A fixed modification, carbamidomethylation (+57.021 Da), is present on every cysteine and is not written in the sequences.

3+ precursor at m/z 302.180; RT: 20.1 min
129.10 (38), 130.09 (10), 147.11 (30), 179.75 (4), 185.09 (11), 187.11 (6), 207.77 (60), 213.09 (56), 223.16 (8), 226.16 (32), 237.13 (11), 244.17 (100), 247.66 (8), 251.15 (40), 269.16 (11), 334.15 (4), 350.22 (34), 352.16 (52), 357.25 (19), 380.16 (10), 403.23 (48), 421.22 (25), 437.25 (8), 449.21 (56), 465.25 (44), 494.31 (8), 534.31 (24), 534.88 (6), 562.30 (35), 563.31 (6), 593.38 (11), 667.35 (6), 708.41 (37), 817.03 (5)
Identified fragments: 129.10 y1-H2O, 130.09 y1-NH3, 147.11 y1, 226.16 y2-H2O, 244.17 y2, 247.66 y4++, 269.16 y7+++, 350.22 int VHL, 352.16 int DVH, 357.25 y3, 403.23 y7++, 449.21 int PDVH, 465.25 int DVHL, 494.31 y4, 562.30 int PDVHL, 593.38 y5, 708.41 y6
Assignment: VPDVHLPK (99%)
Elemental formula: C42H69N11O11; Monoisotopic mass: 903.5178 Da; Explained intensity: 66%; Bonds covered: 7 of 7; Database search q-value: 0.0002; Source protein: Periaxin (PRX, Q9BXM0); Position in protein: 763-770; Precursor neutral mass: 903.518 Da; Residues whose order the peaks leave open: none

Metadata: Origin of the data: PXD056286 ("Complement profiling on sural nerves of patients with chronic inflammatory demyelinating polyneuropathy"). Source species: Homo sapiens. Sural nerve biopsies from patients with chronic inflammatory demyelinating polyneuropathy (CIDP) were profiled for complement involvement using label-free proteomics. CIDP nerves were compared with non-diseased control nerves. Conditions of this sample: material: sural nerve. The peptides result from digestion with trypsin. MS/MS on Q Exactive HF, fragmentation by HCD.